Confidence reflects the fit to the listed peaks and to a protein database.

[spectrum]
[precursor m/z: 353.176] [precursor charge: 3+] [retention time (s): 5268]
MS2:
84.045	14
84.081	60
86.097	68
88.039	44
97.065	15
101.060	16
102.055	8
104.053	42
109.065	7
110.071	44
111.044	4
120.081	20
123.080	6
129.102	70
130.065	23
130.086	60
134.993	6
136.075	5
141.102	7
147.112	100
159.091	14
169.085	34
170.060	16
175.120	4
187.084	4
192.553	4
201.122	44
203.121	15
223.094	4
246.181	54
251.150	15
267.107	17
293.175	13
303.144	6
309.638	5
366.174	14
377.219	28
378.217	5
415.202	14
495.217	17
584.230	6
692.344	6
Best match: DLHEWMVK
Match confidence: 99%
Theoretical neutral mass: 1056.5063 Da
Cleavages seen: 6 of 7
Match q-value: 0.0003
From protein: tRNA (guanine-N(7)-)-methyltransferase (TRM8, Q12009)
Location: 223-230
Taxon: Saccharomyces cerevisiae
Neutral mass: 1056.506 Da
Identified fragments: 147.11: y1 | 246.18: y2 | 377.22: y3 | 692.34: y5 | 415.20: y6^2 | 366.17: b3 | 495.22: b4 | 129.10: y1-18 | 130.09: y1-17 | 88.04: a1 | 201.12: a2 | 251.15: int. LH | 267.11: int. HE | 584.23: int. HEWM | 84.05: Imm-E-18 | 84.08: Imm-K-17 | 86.10: Imm-L/I | 102.06: Imm-E | 104.05: Imm-M | 110.07: Imm-H | 159.09: Imm-W

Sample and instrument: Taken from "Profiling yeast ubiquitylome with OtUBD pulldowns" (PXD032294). Species of origin: Saccharomyces cerevisiae. Experimental condition: material: whole cell lysate, affinity pulldown eluate; medium: YPD; time: mid-exponential phase. The protease here was trypsin. Spectra from Q Exactive.